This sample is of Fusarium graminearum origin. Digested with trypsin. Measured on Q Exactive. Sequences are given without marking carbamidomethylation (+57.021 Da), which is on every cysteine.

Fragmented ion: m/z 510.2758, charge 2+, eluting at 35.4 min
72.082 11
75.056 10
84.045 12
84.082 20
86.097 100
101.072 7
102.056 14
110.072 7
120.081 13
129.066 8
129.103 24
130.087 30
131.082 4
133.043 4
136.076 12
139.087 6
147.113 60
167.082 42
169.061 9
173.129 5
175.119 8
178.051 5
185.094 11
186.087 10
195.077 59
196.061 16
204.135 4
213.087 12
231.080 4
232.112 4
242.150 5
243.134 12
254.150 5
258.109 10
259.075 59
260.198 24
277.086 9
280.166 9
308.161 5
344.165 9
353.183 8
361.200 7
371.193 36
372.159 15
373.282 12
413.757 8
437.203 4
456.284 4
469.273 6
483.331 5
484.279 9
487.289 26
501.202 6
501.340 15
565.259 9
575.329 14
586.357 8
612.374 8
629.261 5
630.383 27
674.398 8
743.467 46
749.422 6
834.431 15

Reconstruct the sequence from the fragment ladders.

The precursor m/z of 510.2758 at charge 2+ translates to a neutral mass of 1018.537 Da.

y-ion series, C-terminus onward, starting at 19.018 (water plus a proton):
y1 147.113: +128.095 = K
y2 260.198: +113.085 = L/I
y3 373.282: +113.084 = L/I
y4 501.340: +128.058 = Q
y5 630.383: +129.043 = E
y6 743.467: +113.084 = L/I
Final y -> MH+: 276.08 = a gap that could be E + M(+15.99)

Reading, N- to C-terminus: <gap 276.08>LEQLLK (unresolved stretches are given as masses). L is written for L/I.

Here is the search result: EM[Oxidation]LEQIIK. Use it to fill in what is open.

276.08 = EM[Oxidation] (calculated 276.078)
Calculated mass 1018.537 Da; observed 1018.537 Da.

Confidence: 0.99
Fragment annotation: y_1 +K (147.11); y_2 +I (260.20); y_3 +I (373.28); y_4 +Q (501.34); y_5 +E (630.38); y_6 +L (743.47); b_2 +EM[Oxidation] (277.09); y_1-H2O (129.10); y_1-NH3 (130.09); y_4-H2O (483.33); y_5-H2O (612.37); b_2-CH4SO (213.09); b_2-H2O (259.08); b_3-H2O (372.16); b_4-H2O (501.20); b_5-H2O (629.26); a_1 (102.06); internal QI (242.15); internal LE (243.13); internal EQ (258.11); internal LEQ-H2O (353.18); internal LEQ (371.19); internal LEQI (484.28); imm E-H2O (84.05); imm K-NH3 (84.08); imm L/I (86.10); imm Q (101.07)